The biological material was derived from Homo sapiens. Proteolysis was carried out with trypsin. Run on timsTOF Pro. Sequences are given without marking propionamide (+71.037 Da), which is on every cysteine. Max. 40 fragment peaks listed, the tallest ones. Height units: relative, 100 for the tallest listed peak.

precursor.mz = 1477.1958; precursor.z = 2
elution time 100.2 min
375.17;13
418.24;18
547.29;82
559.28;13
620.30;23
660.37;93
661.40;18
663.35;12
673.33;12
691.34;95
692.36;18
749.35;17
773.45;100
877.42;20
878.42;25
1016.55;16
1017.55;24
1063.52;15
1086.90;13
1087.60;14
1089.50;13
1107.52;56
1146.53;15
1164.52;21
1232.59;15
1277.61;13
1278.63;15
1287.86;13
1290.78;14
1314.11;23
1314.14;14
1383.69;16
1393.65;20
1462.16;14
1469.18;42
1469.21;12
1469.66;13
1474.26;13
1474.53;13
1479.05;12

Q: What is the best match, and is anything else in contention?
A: SQLYQAWTEGLDWCNAGWLLEGSVR
Posterior probability: 0.99
Other candidates: nothing close

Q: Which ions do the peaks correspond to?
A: 418.24 is y4 | 547.29 is y5 | 620.30 is b5 | 660.37 is y6 | 663.35 is a6 | 673.33 is b6-H2O | 691.34 is b6 | 773.45 is y7 | 877.42 is b7 | 1016.55 is y9 | 1087.60 is y10 | 1089.50 is b9-H2O | 1107.52 is b9 | 1146.53 is b10-H2O | 1164.52 is b10 | 1277.61 is b11 | 1278.63 is b11 isotope